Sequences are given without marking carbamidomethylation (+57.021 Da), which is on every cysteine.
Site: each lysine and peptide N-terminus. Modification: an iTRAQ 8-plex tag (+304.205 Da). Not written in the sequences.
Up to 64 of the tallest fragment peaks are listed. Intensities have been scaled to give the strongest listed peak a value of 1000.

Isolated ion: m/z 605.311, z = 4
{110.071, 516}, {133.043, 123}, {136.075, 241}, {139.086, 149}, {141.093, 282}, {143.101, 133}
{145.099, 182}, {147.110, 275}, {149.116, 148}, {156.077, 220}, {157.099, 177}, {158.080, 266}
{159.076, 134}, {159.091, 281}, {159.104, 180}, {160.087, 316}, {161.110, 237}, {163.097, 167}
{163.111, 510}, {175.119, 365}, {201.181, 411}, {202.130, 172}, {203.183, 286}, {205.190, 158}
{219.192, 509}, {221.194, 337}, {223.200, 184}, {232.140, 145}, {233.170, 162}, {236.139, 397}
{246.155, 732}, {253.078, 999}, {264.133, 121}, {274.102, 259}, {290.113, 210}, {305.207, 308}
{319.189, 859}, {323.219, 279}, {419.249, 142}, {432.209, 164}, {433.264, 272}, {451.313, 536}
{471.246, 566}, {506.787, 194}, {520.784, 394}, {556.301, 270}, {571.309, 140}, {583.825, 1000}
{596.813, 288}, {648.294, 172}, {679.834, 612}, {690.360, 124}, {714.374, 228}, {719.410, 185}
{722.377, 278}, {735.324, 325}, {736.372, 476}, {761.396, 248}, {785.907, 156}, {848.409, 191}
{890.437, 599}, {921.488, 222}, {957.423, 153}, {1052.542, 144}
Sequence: KCEDCGLVLSSEAEGR
Posterior probability: 90%
Also possible: none
PTMs: only the fixed ones; Chemical formula: C85[13C]14H168N28[15N]2O35S2; Calculated mass: 2417.2140 Da; Matched intensity: 14%; Bond coverage: 8 of 15; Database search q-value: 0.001; From protein: LIM zinc-binding domain-containing protein (C7M84_015033, A0A423SRT5); Position in protein: 242-257; Organism: Penaeus vannamei; Neutral mass: 2417.215 Da; Termini: one end was not made by the enzyme; Residues the ladder does not order: K1-D4, C5-G6, S11-E14
Labelled peaks: 175.119 (y1), 232.140 (y2), 648.294 (y6), 735.324 (y7), 848.409 (y8), 571.309 (b4^2), 679.834 (b6^2), 736.372 (b7^2), 785.907 (b8^2), 133.043 (immonium C(cam))

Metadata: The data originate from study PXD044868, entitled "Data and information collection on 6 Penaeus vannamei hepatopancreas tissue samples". Material from Penaeus vannamei was analysed. The sample: material: hepatopancreas; treatment: white spot syndrome virus infection; time: 12 h post infection. Proteins were proteolysed with trypsin. For these measurements the instrument was Q Exactive HF.